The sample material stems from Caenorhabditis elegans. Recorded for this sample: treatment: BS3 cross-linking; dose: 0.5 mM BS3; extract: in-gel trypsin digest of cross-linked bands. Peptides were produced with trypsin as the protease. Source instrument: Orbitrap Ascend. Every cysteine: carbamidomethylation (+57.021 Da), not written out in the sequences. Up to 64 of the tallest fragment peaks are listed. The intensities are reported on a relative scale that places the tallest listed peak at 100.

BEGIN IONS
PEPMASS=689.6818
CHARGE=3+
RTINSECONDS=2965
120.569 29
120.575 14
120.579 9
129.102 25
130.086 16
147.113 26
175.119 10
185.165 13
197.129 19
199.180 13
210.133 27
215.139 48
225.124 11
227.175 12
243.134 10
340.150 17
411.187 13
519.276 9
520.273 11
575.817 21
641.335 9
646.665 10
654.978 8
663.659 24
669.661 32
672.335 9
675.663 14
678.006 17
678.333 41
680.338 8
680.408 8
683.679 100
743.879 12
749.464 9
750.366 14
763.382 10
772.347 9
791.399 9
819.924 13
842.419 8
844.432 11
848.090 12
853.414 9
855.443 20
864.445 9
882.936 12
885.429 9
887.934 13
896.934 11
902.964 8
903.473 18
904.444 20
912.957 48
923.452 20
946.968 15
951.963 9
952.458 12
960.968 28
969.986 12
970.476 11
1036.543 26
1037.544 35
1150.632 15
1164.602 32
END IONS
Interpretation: ELDALNRELQLTEASSQK and a sodium ion in place of a proton (+21.982 Da), position not fixed by the fragments, 0.90
Protein match: Mitotic chromosome and X-chromosome-associated protein mix-1 (mix-1, Q09591) | Position in protein: 709-726 | Organism: Caenorhabditis elegans | Measured neutral mass: 2066.024 Da
Peaks accounted for:
- y1, 147.113
- y4++, 225.124
- y5, 520.273
- y7, 772.347
- y8, 885.429
- y13++, 763.382
- y14++, 819.924
- y15++, 855.443
- y16++, 912.957
- y17+++, 646.665
- b2, 243.134
- b15++, 853.414
- b16++, 896.934
- b17++, 960.968
- y1-H2O, 129.102
- y1-NH3, 130.086
- y16-NH3++, 904.444
- b3-H2O, 340.150
- b4-H2O, 411.187
- b8-H2O, 923.452
- b9-H2O, 1036.543
- b10-H2O, 1164.602
- b16-H2O++, 887.934
- b17-H2O++, 951.963
- b17-NH3++, 952.458
- a2, 215.139
- p-H2O+++, 683.679